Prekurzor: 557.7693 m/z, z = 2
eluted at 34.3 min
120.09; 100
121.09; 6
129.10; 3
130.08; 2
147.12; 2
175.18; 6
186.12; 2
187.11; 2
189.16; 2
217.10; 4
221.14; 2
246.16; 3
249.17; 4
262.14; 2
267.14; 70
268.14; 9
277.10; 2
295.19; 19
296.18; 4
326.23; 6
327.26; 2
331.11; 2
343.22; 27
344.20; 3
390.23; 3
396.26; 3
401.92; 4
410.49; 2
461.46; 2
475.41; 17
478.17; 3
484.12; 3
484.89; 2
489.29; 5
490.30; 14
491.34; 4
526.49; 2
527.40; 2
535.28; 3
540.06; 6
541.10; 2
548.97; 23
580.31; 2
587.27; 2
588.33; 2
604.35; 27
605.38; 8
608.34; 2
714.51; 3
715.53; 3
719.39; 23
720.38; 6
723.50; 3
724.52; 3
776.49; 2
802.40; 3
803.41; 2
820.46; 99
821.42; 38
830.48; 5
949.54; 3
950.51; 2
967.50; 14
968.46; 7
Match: FFTDNFPAR 99%
PTMs: none
Chemical formula: C53H71N13O14
Error: -0.3 ppm
Backbone bonds with an ion: 8 of 8
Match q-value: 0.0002
Order not fixed by the main ion series: none
Labelled peaks:
120.09; 100 unknown
121.09; 6 unknown
129.10; 3 unknown
130.08; 2 unknown
147.12; 2 unknown
175.18; 6 y1
186.12; 2 unknown
187.11; 2 unknown
189.16; 2 unknown
217.10; 4 unknown
221.14; 2 unknown
246.16; 3 y2
249.17; 4 unknown
262.14; 2 unknown
267.14; 70 a2
268.14; 9 unknown
277.10; 2 b2-H2O
295.19; 19 b2
296.18; 4 unknown
326.23; 6 y3-NH3
327.26; 2 unknown
331.11; 2 unknown
343.22; 27 y3
344.20; 3 unknown
390.23; 3 unknown
396.26; 3 b3
401.92; 4 unknown
410.49; 2 unknown
461.46; 2 unknown
475.41; 17 y8-H2O 2+
478.17; 3 unknown
484.12; 3 unknown
484.89; 2 unknown
489.29; 5 unknown
490.30; 14 y4
491.34; 4 y4 M+1
526.49; 2 unknown
527.40; 2 unknown
535.28; 3 unknown
540.06; 6 unknown
541.10; 2 unknown
548.97; 23 prec-H2O 2+
580.31; 2 unknown
587.27; 2 y5-NH3
588.33; 2 unknown
604.35; 27 y5
605.38; 8 y5 M+1
608.34; 2 b5-NH3
714.51; 3 unknown
715.53; 3 unknown
719.39; 23 y6
720.38; 6 y6 M+1
723.50; 3 unknown
724.52; 3 unknown
776.49; 2 unknown
802.40; 3 y7-H2O
803.41; 2 unknown
820.46; 99 y7
821.42; 38 y7 M+1
830.48; 5 unknown
949.54; 3 y8-H2O
950.51; 2 unknown
967.50; 14 y8
968.46; 7 y8 M+1

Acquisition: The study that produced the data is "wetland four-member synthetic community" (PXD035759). Conditions of this sample: organism: Ruminiclostridium cellulolyticum + Desulfovibrio vulgaris + Methanospirillum hungatei + Methanosaeta concilii; strain: H10 + Hildenborough + JF-1 + GP6; material: cells (quad-culture cell pellet); medium: modified VM medium with 10 g/L cellulose. Proteolytic enzyme: trypsin. The peptide ions were fragmented by HCD; the mass spectrometer was LTQ Orbitrap Elite. Low-resolution MS/MS; allow 0.5 m/z on fragment masses.